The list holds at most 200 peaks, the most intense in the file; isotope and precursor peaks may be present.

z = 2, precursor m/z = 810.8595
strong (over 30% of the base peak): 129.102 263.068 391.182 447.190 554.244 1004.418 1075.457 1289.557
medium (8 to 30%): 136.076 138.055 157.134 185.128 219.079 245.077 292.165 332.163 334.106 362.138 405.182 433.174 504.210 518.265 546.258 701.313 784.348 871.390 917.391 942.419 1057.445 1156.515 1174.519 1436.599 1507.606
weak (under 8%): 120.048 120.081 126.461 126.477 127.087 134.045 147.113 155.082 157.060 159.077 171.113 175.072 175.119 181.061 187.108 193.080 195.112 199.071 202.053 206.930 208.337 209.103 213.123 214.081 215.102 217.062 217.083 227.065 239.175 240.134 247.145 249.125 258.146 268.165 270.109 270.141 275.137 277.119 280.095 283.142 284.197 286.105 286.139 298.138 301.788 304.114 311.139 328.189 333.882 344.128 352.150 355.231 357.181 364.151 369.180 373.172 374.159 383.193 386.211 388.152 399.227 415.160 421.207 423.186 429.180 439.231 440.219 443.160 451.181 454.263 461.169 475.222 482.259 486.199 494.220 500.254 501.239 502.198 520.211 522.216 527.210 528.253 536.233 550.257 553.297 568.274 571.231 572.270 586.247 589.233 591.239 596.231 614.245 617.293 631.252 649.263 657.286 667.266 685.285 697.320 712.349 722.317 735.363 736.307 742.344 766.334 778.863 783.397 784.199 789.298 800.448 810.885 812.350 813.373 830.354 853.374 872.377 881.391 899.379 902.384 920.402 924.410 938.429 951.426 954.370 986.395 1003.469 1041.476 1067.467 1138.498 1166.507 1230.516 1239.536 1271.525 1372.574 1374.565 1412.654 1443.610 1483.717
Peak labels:
134.05	y1
391.18	y3
554.24	y4
701.31	y5
830.35	y6
917.39	y7
1004.42	y8
1075.46	y9
1174.52	y10
1289.56	y11
185.13	b2
332.16	b3
447.19	b4
546.26	b5
617.29	b6
920.40	b9
1067.47	b10
245.08	y2-H2O
373.17	y3-H2O
374.16	y3-NH3
536.23	y4-H2O
899.38	y7-H2O
1057.45	y9-H2O
1156.52	y10-H2O
268.17	b3-CH4SO
383.19	b4-CH4SO
429.18	b4-H2O
482.26	b5-CH4SO
553.30	b6-CH4SO
902.38	b9-H2O
1003.47	b10-CH4SO
157.13	a2
518.27	a5
778.86	precursor-CH4SO++
157.06	internal SS-H2O
159.08	internal AS
171.11	internal VA
175.07	internal SS
187.11	internal DV-CO
199.07	internal SE-H2O
215.10	internal DV
217.08	internal SE
219.08	internal AM[Oxidation]
240.13	internal KE-H2O
249.13	internal EF-CO
258.15	internal KE
263.07	internal M[Oxidation]D
277.12	internal EF
283.14	internal FY-CO
286.11	internal SSE-H2O
286.14	internal DVA
292.17	internal YK
304.11	internal SSE
311.14	internal FY
334.11	internal AM[Oxidation]D
362.14	internal M[Oxidation]DV
364.15	internal SEF
421.21	internal YKE
433.17	internal AM[Oxidation]DV
439.23	internal FYK
451.18	internal SSEF
527.21	internal SEFY
568.27	internal EFYK
120.08	imm. F
136.08	imm. Y
Putative peptide: IAM[Oxidation]DVASSEFYKED
Estimated probability: 99%
Mods: oxidation on M3
Formula: C70H105N15O27S
Error: +1.2 ppm
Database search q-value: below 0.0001
Protein: Enolase (SMACR_00379, A0A8S8ZQ61)
Protein positions: 243-256
Precursor neutral mass: 1619.704 Da
Peptide ends: one end was not made by the enzyme
Stretches of unproven order: I1-A2, K12-E13

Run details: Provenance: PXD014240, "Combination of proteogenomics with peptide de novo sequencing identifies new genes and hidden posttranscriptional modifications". Sample from Sordaria macrospora. Sample details: strain: R19027 (wild type); genotype: wild type; genome: PRJNA391581; material: mycelium; time: 7 days; medium: BMM liquid medium; method: trypsin digestion, pH 8. Proteins were digested with trypsin.